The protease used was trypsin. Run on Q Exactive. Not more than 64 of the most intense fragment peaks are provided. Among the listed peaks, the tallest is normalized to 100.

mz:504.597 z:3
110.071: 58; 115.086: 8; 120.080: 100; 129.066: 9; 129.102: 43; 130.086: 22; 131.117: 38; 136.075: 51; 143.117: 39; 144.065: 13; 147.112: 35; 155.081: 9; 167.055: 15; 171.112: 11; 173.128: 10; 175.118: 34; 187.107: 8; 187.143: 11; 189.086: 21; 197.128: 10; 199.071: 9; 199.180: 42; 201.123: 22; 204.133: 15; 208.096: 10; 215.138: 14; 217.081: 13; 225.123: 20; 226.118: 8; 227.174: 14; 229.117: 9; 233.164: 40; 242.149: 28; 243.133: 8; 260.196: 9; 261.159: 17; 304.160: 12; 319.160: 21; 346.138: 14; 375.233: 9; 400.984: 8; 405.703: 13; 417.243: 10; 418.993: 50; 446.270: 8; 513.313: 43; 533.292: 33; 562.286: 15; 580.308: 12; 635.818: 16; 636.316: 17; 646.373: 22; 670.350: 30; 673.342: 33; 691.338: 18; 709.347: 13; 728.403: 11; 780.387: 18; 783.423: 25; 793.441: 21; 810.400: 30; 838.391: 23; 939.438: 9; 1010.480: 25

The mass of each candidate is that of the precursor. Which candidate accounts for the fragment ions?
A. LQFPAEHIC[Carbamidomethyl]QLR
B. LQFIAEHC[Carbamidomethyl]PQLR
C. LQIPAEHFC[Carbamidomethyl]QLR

B
The counts of b and y ions that match are 4 for A, 10 for B and 3 for C.

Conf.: 99%
Assigned peaks: y1 +R (175.118), y4 +PQL (513.313), y5 +C[Carbamidomethyl] (673.342), y6 +H (810.400), y6++ (405.703), y7 +E (939.438), y8 +A (1010.480), y9++ +I (562.286), y10++ +F (635.818), b2 +LQ (242.149), y11-NH3++ (691.338), b2-NH3 (225.123), immonium H (110.071), immonium F (120.080), y10++ isotope (636.316)